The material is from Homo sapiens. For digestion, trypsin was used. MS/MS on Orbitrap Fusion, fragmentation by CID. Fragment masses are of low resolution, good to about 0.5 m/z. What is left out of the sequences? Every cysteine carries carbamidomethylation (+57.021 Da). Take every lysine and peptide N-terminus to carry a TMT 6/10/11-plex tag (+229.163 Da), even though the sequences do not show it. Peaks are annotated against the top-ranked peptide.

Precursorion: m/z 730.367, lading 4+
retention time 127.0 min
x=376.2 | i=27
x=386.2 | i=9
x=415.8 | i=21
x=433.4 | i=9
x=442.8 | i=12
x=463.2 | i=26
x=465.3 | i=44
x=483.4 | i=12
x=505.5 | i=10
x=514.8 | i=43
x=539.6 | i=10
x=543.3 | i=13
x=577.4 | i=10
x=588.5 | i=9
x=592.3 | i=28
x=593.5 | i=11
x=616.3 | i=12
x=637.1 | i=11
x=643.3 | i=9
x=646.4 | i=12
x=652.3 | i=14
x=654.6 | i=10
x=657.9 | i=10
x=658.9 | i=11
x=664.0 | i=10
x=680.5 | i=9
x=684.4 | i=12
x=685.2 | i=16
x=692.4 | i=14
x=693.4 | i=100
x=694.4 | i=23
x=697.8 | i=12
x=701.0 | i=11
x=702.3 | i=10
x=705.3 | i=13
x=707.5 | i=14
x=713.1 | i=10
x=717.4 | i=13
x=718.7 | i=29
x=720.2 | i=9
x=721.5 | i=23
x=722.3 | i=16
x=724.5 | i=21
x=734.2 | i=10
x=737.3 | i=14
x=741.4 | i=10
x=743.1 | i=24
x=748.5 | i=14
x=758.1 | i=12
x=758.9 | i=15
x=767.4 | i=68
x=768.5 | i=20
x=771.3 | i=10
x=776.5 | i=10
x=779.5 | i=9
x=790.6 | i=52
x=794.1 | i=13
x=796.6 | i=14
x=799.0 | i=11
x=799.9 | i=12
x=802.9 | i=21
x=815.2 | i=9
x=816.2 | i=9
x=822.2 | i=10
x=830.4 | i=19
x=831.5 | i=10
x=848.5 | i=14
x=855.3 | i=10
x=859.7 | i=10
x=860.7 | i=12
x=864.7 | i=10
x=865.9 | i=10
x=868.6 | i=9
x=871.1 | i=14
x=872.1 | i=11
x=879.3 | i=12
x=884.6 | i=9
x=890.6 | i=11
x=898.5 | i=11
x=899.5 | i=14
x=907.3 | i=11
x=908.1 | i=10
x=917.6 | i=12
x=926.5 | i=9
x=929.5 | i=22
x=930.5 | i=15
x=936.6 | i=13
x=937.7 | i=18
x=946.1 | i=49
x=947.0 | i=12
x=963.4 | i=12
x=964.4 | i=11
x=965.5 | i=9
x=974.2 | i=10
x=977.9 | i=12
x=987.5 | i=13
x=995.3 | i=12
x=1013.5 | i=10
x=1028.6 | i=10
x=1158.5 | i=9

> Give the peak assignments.
y1 (376.2); y2 (463.2); b6++ (465.3); b7++ (514.8); y3 (577.4); b11++ (693.4); b4 (717.4); y4 (737.3); y12++ (767.4); y13++ (802.9); b5 (830.4); b5 M+1 (831.5); b15++ (899.5); y15++ (917.6); b6 (929.5); b6 M+1 (930.5); y16++ (946.1); b7 (1028.6)

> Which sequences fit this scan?
1. CPVMLVVGDNAPAEDGVVECNSK | 0.99